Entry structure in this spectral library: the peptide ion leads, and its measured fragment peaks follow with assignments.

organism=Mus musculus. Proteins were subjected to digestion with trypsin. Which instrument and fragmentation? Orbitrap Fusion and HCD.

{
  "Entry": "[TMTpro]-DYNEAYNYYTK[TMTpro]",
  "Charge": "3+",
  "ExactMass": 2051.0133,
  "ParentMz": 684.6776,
  "ms2": [[102.055, 9, "imm(E)"], [110.071, 25], [136.076, 100, "imm(Y)"], [149.548, 6], [149.557, 10], [149.568, 12], [149.578, 7], [230.170, 12], [233.092, 6], [250.119, 11, "internal-YN-CO"], [278.114, 16, "internal-YN"], [305.216, 10, "whole tag"], [349.179, 7], [388.289, 5], [396.156, 5], [405.187, 9], [413.700, 19], [420.243, 22, "b1"], [449.219, 5], [451.322, 49, "y1"], [472.246, 8], [486.243, 21], [552.369, 48, "y2"], [583.307, 15, "b2"], [598.390, 8], [603.293, 6], [634.340, 10], [697.350, 34, "b3"], [715.433, 29, "y3"], [763.382, 13], [798.397, 11, "a4"], [826.392, 47, "b4"], [834.419, 30], [848.487, 10], [869.436, 6, "a5"], [878.496, 9, "y4"], [897.430, 66, "b5"], [919.523, 6], [1060.495, 13, "b6"], [1174.535, 11, "b7"]]
}
Assignment confidence: 0.99

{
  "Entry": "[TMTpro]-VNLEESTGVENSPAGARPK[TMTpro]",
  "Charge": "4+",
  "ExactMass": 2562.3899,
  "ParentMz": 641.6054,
  "ms2": [[102.055, 33, "imm(E)"], [149.548, 8], [149.561, 20], [149.568, 18], [171.076, 11], [228.098, 8], [241.082, 8, "internal-EE-H2O"], [259.093, 10, "internal-EE"], [293.698, 13], [305.215, 13, "whole tag"], [316.210, 12], [380.731, 24], [404.284, 28, "b1"], [445.253, 11], [451.321, 13, "y1"], [500.816, 44, "y7^2+"], [518.328, 87, "b2"], [521.282, 11], [544.333, 28, "y8^2+"], [548.374, 20, "y2"], [601.353, 49, "y9^2+"], [603.416, 11, "a3"], [631.411, 99, "b3"], [656.869, 18, "y10-H2O^2+"], [665.875, 100, "y10^2+"], [715.409, 29, "y11^2+"], [743.920, 73, "y12^2+"], [760.453, 72, "b4"], [794.444, 17, "y13^2+"], [819.950, 12], [837.958, 17, "y14^2+"], [889.496, 34, "b5"], [958.517, 17, "b6-H2O"], [1000.625, 16, "y7"], [1041.561, 9], [1134.597, 12, "b8"], [1169.608, 8], [1170.602, 13], [1326.692, 12], [1331.720, 8]]
}
Assignment confidence: 0.99

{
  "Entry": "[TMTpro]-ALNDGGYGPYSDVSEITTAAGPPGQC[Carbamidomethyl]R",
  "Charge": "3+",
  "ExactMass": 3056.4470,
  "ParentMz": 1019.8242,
  "ms2": [[136.077, 15, "imm(Y)"], [149.536, 19], [149.546, 35], [149.555, 53], [149.565, 96], [149.576, 46], [149.586, 29], [149.594, 16], [173.500, 27], [175.120, 14, "y1"], [217.083, 14, "internal-SE"], [233.129, 19, "internal-PY-CO"], [261.124, 15, "internal-PY"], [376.254, 21, "b1"], [489.340, 19, "b2"], [520.205, 16], [587.356, 15], [617.288, 21, "y5"], [697.314, 16, "y6-NH3"], [714.340, 74, "y6"], [718.411, 28, "b4"], [771.362, 100, "y7"], [775.437, 26, "b5"], [775.722, 14], [776.428, 16], [832.453, 49, "b6"], [842.398, 73, "y8"], [913.432, 17, "y9"], [914.434, 17, "y9 13C"], [967.523, 23, "a7"], [995.519, 92, "b7"], [1014.479, 40, "y10"], [1052.540, 79, "b8"], [1115.530, 56, "y11"], [1294.127, 15], [1313.656, 22], [1445.697, 16], [1583.453, 19], [1651.548, 15], [1849.128, 14]]
}
Assignment confidence: 0.99

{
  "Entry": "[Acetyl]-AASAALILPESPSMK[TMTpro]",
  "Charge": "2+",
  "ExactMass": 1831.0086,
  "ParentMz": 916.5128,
  "ms2": [[152.859, 3], [173.496, 39], [173.506, 15], [175.120, 3], [181.715, 3], [185.093, 4, "b2"], [222.594, 4], [227.102, 4, "internal-PE"], [230.171, 8], [233.182, 4], [254.115, 8, "b3-H2O"], [272.124, 4, "b3"], [284.125, 4], [290.988, 3], [305.219, 4], [325.152, 29, "b4-H2O"], [343.162, 46, "b4"], [412.182, 7], [414.199, 100, "b5"], [414.231, 5], [418.302, 8], [451.322, 26, "y1"], [477.014, 3], [477.070, 4], [477.113, 5], [477.150, 5], [527.284, 47, "b6"], [527.323, 6], [598.389, 13], [640.367, 8, "b7"], [707.374, 12], [766.448, 31, "y4"], [820.461, 8], [853.481, 18, "y5"], [869.547, 7], [948.517, 22], [1079.575, 53, "y7"], [1192.658, 10, "y8"], [1305.744, 4, "y9"], [1369.578, 5]]
}
Assignment confidence: 0.99

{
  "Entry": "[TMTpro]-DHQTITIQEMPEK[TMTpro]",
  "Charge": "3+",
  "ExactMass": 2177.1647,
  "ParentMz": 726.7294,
  "ms2": [[101.071, 10, "imm(Q)"], [110.071, 10, "imm(H)"], [173.495, 51], [173.505, 24], [215.139, 8, "internal-TI"], [235.119, 12], [258.109, 11, "internal-QE"], [287.668, 9], [339.213, 23, "y3^2+"], [343.184, 28, "b3^2+"], [371.197, 10, "internal-IQE"], [384.704, 55, "b4-H2O^2+"], [385.198, 18, "b4-NH3^2+"], [393.708, 66, "b4^2+"], [420.244, 13, "b1"], [436.254, 14], [441.246, 23, "b5-H2O^2+"], [450.250, 14, "b5^2+"], [451.322, 41, "y1"], [463.288, 9], [478.764, 10], [482.764, 21], [491.769, 100, "b6-H2O^2+"], [500.774, 31, "b6^2+"], [535.270, 29], [548.312, 14, "b7-H2O^2+"], [557.306, 19, "b2"], [576.367, 9], [580.364, 13, "y2"], [621.845, 10], [672.370, 18], [673.372, 22], [677.418, 91, "y3"], [685.359, 15, "b3"], [786.407, 11, "b4"], [808.458, 21, "y4"], [899.496, 11, "b5"], [937.501, 12, "y5"], [973.480, 9], [1000.542, 11, "b6"]]
}
Assignment confidence: 0.99